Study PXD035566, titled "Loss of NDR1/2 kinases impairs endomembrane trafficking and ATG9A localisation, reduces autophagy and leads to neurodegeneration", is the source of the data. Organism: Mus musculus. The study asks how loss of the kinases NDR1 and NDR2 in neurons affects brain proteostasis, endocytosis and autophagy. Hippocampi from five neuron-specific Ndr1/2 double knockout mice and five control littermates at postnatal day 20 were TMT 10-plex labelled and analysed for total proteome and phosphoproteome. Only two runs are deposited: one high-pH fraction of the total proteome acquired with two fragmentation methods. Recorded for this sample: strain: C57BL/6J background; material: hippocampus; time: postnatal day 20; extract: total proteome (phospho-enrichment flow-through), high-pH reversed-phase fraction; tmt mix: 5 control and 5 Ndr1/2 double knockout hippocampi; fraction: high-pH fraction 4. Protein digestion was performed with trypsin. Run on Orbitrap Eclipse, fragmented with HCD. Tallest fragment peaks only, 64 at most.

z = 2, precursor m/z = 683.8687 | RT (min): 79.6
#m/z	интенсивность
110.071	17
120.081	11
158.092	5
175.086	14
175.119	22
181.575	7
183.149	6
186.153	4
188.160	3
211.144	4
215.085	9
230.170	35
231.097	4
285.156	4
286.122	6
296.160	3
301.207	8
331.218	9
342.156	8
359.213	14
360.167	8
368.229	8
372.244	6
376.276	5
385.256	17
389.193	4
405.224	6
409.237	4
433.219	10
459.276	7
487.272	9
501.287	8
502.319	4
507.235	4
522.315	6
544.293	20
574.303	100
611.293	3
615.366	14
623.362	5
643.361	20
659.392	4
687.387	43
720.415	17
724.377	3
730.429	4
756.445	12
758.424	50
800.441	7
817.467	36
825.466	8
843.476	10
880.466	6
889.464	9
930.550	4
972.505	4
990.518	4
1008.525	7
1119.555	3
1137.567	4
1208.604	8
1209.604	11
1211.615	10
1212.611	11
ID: (+229.16)-EQGVLSFW(+15.99)R [favoured, 75%]
What each peak is: 120.081 immonium F; 158.092 y1-NH3+; 175.119 y1+; 230.170 cleaved tag; 285.156 int. QGV; 331.218 a1+; 359.213 b1+; 360.167 y2-NH3+; 459.276 a2+; 487.272 b2+; 507.235 y3-NH3+; 544.293 b3+; 611.293 y4+; 615.366 a4+; 643.361 b4+; 724.377 y5+; 756.445 b5+; 825.466 b6-H2O+; 843.476 b6+; 880.466 y7+; 990.518 y8-H2O+; 1008.525 y8+